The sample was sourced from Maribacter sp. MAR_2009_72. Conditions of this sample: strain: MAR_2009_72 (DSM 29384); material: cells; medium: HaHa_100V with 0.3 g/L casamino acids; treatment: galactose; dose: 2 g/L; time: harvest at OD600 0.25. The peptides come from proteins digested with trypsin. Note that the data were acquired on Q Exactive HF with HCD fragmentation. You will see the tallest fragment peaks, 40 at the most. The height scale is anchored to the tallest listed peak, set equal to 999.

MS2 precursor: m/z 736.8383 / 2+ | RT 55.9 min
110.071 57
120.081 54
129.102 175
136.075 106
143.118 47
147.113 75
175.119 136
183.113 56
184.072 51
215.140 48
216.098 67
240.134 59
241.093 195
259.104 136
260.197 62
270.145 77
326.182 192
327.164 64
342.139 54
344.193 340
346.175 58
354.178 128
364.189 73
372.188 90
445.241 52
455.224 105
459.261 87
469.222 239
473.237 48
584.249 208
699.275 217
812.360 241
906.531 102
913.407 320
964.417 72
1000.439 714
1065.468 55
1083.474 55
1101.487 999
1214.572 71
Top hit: GGSGLTSTLDDYMR
Assignment confidence: confident, 99%
Molecular formula: C60H97N17O24S | Backbone bonds with an ion: 9 of 13 | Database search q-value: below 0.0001
Interpreted peaks: 1101.487 y9; 1000.439 y8; 344.193 a5; 913.407 y7; 812.360 y6; 469.222 y3; 699.275 y5; 584.249 y4; 241.093 b4-H2O; 175.119 y1; 259.104 b4; 354.178 b5-H2O; 136.075 immonium Y; 455.224 b6-H2O; 372.188 b5; 1214.572 y10; 1083.474 y9-H2O; 445.241 a6; 184.072 b3-H2O; 215.140 LT internal; 473.237 b6